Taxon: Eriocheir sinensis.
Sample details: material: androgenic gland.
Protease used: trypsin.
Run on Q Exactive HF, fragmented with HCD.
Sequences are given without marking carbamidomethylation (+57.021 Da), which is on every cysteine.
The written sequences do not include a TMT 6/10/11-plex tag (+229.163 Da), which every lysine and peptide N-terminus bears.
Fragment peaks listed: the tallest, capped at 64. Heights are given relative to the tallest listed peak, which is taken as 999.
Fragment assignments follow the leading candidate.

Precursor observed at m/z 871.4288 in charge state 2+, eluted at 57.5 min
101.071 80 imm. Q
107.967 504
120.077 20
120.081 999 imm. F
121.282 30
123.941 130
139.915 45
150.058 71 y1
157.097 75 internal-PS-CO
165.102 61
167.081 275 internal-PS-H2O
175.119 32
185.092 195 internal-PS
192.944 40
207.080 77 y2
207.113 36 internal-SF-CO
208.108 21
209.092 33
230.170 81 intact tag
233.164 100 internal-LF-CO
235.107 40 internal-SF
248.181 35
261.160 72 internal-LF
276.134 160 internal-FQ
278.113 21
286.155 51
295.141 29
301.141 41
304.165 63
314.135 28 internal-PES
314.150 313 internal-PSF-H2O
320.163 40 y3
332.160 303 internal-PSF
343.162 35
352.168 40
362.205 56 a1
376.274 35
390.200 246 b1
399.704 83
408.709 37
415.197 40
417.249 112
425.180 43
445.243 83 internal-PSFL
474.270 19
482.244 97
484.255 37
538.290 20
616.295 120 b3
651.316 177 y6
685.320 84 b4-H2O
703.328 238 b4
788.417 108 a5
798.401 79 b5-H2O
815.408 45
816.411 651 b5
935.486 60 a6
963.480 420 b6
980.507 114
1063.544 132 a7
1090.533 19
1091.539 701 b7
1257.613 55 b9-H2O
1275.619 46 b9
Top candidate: CPESLFQPSFLGM
Confidence in the match: near certain, 99%
PTMs: only the fixed ones
Calculated monoisotopic mass: 1740.8418 Da
Explained intensity: 76%
Bond coverage: 10 of 12
Peptide ends: one end was not made by the enzyme